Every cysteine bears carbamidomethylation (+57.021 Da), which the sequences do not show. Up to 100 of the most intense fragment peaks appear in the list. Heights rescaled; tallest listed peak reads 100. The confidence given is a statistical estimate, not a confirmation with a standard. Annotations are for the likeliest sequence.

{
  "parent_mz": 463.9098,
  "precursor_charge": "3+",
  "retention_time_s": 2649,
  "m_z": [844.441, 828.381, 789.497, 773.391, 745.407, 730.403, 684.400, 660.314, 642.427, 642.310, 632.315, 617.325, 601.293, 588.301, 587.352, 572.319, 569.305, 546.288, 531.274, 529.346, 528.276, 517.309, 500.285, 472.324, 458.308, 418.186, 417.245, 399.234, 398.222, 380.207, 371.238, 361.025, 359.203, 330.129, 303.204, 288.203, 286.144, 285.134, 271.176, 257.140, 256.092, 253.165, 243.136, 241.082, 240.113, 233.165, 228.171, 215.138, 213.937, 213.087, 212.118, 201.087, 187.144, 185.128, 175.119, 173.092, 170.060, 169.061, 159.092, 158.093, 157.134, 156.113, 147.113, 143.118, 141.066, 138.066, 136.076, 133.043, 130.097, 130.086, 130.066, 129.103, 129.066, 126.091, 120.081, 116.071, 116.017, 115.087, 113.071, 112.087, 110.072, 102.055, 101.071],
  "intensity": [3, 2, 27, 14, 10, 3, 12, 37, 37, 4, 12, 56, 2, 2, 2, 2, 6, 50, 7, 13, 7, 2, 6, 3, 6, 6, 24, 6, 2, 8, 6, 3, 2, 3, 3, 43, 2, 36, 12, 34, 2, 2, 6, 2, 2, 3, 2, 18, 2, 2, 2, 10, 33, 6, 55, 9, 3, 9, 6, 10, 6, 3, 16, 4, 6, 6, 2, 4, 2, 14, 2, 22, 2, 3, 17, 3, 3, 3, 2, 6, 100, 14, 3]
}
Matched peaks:
m/z 102.055: Imm-E
m/z 112.087: Imm-R-NH3
m/z 133.043: Imm-C(cam)
m/z 157.134: internal LA-CO
m/z 158.093: y1-NH3
m/z 173.092: internal AE-CO
m/z 175.119: y1
m/z 185.128: internal LA
m/z 187.144: a2
m/z 201.087: internal AE
m/z 215.138: b2
m/z 243.136: internal EL
m/z 271.176: y2-NH3
m/z 288.203: y2
m/z 330.129: internal AEE
m/z 371.238: b3
m/z 399.234: y3-H2O
m/z 417.245: y3
m/z 500.285: b4
m/z 528.276: y4-H2O
m/z 546.288: y4
m/z 588.301: y9^2
m/z 617.325: y5
m/z 632.315: a5
m/z 642.310: b5-H2O
m/z 660.314: b5
m/z 730.403: y6
m/z 745.407: a6
m/z 773.391: b6
m/z 844.441: b7
Call: TLRECLAEELR
Confidence in the match: very strong, 99%
Modifications: only the fixed ones
Calculated mass: 1388.7082 Da
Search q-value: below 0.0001
Neutral mass: 1388.708 Da
Order not shown by the fragments: T1-L2
Probable second peptide in the scan: HFIAGLLR, charge 2, m/z 463.78; its peaks: b2 285.134, y4 458.308, y5 529.346, y6 642.427, y7 789.497

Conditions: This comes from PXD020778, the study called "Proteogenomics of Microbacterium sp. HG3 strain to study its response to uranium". Species: Microbacterium sp. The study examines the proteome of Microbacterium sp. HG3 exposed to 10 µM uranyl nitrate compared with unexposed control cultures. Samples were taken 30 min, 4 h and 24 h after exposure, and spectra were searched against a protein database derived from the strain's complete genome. Conditions of this sample: strain: HG3. Protein cleavage by trypsin. MS/MS acquired on Q Exactive HF.